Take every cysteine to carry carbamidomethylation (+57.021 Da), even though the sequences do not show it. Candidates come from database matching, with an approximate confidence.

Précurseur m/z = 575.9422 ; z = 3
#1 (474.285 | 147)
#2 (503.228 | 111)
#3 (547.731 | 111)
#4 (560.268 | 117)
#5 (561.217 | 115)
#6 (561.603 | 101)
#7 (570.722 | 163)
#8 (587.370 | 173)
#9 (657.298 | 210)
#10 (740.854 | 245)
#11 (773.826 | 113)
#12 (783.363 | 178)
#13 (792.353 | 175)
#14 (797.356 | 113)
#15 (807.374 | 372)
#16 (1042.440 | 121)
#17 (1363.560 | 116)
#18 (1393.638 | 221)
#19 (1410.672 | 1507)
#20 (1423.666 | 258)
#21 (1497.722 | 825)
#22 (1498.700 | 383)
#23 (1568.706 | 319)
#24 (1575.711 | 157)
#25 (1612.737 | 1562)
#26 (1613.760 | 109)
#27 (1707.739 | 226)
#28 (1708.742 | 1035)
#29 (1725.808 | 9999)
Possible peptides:
- IDSPGGSALTSDLIWR with a calcium ion in place of two protons (+37.947 Da) (unlocalised) (tentative, 40%)
Precursor neutral mass: 1724.805 Da
Ion assignments: 474.285 is y3; 587.370 is y4; 1393.638 is y13-NH3; 1410.672 is y13; 1497.722 is y14; 1612.737 is y15

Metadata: The analysed material came from Flavobacterium johnsoniae. The proteins underwent trypsin digestion. Instrument for these spectra: timsTOF Pro.